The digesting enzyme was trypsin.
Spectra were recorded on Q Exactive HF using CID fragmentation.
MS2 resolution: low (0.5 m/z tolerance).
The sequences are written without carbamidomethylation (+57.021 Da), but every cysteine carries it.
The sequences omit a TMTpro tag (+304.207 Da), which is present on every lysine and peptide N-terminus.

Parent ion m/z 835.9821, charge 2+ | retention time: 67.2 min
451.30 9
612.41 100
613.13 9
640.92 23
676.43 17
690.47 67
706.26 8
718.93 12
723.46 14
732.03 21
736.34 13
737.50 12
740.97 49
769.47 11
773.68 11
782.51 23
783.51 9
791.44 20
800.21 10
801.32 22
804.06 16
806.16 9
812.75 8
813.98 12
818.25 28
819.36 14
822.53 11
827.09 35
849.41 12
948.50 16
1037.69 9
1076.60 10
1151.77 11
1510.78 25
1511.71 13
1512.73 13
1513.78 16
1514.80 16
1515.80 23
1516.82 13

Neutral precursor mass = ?
In daltons, 1669.950, from (m/z − 1.00728) × 2.

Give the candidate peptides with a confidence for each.
TNSELVQSGK
Probability correct: 99%

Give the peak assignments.
451.30,y(1)
723.46,y(4)
822.53,y(5)
1151.77,y(8)
736.34,b(4)
849.41,b(5)
948.50,b(6)
1076.60,b(7)
827.09,precursor-H2O^2

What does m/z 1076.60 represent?
The signal at m/z 1076.60 is annotated b(7): the first 7 residues (TNSELVQ), charge 1+.

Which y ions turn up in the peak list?
y1, y4, y5 and y8.

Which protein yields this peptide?
Keratin, type I cytoskeletal 14 (KRT14, P02533), residues 319 to 328; it is shared, with other genes numbering 1.